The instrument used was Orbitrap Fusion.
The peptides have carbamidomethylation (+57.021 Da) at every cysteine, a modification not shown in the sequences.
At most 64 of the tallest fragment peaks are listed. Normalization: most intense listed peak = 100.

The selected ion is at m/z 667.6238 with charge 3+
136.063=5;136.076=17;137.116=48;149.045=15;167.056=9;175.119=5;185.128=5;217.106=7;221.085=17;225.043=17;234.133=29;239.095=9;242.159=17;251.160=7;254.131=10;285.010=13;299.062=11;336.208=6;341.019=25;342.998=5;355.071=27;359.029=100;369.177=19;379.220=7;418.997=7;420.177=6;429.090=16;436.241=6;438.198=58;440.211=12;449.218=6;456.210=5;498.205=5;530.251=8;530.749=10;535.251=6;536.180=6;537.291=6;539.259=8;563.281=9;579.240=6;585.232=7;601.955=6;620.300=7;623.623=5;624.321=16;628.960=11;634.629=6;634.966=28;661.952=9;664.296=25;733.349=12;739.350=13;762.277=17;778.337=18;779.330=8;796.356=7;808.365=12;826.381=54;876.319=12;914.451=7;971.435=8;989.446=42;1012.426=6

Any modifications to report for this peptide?
Yes. Modification list: a heavy SILAC label on R1, phosphorylation on S4, a heavy SILAC label on K8 and a heavy SILAC label on K17.

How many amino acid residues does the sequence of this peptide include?
Number of residues: 17.

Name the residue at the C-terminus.
K, lysine.

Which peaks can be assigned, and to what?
{"y(2)": 242.159, "y(3)": 379.220, "y(4)": 436.241, "y(5)": 537.291, "y(6)": 624.321, "y(7)": 739.350, "y(8)": 826.381, "y(9)": 989.446, "y(10)^2": 563.281, "y(11)^2": 620.300, "y(13)^2": 733.349, "b(3)": 369.177, "b(4)": 536.180, "b(6)": 762.277, "b(7)": 876.319, "b(8)": 1012.426, "y(1)-H2O": 137.116, "y(8)-H2O": 808.365, "y(9)-H2O": 971.435, "b(4)-H3PO4": 438.198, "b(5)-H3PO4": 535.251, "b(6)-H3PO4": 664.296, "b(7)-H3PO4": 778.337, "b(8)-H3PO4": 914.451, "b(8)-NH3^2": 498.205, "b(9)-H3PO4^2": 539.259, "b(9)-H2O^2": 579.240, "prec-H3PO4^3": 634.966, "prec-NH3^3": 661.952, "int NK(+8.01)": 251.160, "imm. Y": 136.076, "b(7)-H3PO4 isotope": 779.330}

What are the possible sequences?
1. R(+10.01)SDS(+79.97)PENK(+8.01)YSDSTGHSK(+8.01), 98%

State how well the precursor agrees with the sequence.
The mass error is +0.6 ppm, as the calculated m/z is 667.6234.

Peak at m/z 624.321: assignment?
The peak at m/z 624.321 belongs to y(6), i.e. the last 6 residues (STGHSK), charge 1+.

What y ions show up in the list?
y2, y3, y4, y5, y6, y7, y8, y9, y10, y11 and y13.